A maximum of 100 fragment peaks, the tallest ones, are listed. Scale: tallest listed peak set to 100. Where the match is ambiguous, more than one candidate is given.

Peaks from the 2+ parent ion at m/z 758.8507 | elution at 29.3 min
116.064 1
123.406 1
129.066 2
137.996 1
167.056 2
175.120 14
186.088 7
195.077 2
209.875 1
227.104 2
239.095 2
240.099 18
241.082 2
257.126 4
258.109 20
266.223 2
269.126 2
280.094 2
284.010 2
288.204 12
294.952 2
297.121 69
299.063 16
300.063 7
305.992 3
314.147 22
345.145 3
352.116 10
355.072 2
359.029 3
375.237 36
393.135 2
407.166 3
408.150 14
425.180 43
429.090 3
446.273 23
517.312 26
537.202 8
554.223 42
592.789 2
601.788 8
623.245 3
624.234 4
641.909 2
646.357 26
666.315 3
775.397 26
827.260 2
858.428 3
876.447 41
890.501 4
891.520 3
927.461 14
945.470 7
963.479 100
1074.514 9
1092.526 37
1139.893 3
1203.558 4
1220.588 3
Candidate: (-17.03)-QGQQESTEEAASLR (99%)
Modifications: cyclisation to pyroglutamate on the N-terminus | Formula: C60H97N19O27 | Calculated monoisotopic mass: 1515.6801 Da | Matched intensity: 87% | Cleavages seen: 11 of 13 | Protein match: Coiled-coil alpha-helical rod protein 1 (CCHCR1, Q8TD31) | Residues: 574-587 | Precursor neutral mass: 1515.687 Da | Order taken from the database: Q1-Q3
What each peak is:
175.120 → y1
186.088 → int. GQ
240.099 → int. QE-H2O
257.126 → int. QQ
258.109 → int. QE
269.126 → a3
280.094 → b3-NH3
288.204 → y2
297.121 → b3
314.147 → int. GQQ
345.145 → int. QES
375.237 → y3
407.166 → b4-H2O
408.150 → b4-NH3
425.180 → b4
446.273 → y4
517.312 → y5
537.202 → b5-NH3
554.223 → b5
601.788 → y11-H2O²⁺
623.245 → b6-H2O
624.234 → b6-NH3
646.357 → y6
666.315 → y12-NH3²⁺
775.397 → y7
858.428 → y8-H2O
876.447 → y8
945.470 → y9-H2O
963.479 → y9
1074.514 → y10-H2O
1092.526 → y10
1203.558 → y11-NH3
1220.588 → y11

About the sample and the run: The sample analysed here came from Homo sapiens. Protease for the digest: trypsin. Dissociation method: HCD.